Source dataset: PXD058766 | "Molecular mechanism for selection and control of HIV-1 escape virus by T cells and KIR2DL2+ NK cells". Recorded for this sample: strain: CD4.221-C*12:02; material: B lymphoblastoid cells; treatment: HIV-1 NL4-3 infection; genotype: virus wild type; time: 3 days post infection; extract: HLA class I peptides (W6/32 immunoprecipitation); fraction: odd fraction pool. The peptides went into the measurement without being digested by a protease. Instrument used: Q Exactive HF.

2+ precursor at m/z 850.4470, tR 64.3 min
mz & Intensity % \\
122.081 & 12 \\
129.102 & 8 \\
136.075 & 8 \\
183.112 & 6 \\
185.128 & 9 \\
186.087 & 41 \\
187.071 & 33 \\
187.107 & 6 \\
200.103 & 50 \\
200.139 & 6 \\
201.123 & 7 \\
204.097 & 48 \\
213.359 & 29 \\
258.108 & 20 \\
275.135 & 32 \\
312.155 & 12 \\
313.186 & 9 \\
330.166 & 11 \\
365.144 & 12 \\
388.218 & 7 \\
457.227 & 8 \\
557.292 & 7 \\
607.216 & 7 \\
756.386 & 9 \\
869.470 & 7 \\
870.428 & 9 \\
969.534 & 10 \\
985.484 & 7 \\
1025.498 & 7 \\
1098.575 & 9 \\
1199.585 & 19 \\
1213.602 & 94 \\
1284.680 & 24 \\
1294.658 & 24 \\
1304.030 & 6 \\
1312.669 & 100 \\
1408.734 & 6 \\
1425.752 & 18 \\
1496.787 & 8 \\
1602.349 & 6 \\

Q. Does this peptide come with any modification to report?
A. No, nothing to report.

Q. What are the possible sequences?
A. ISELNGKNIEDVIAQG (confident)

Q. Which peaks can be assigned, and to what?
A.
  183.112 b2-H2O
  185.128 internal IA
  186.087 y2-H2O
  187.071 y2-NH3
  200.103 internal AQ
  201.123 b2
  204.097 y2
  258.108 y3-NH3
  275.135 y3
  312.155 b3-H2O
  313.186 internal IAQ
  330.166 b3
  388.218 y4
  457.227 internal IEDV
  557.292 b5
  969.534 b9
  1098.575 b10
  1213.602 b11
  1284.680 a12
  1294.658 b12-H2O
  1312.669 b12
  1408.734 b13-NH3
  1425.752 b13
  1496.787 b14

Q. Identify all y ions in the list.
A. y2, y3 and y4.

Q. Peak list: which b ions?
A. b2, b3, b5, b9, b10, b11, b12, b13 and b14.

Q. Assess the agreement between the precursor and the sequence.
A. Calculation gives m/z 850.4467, hence an error of +0.4 ppm.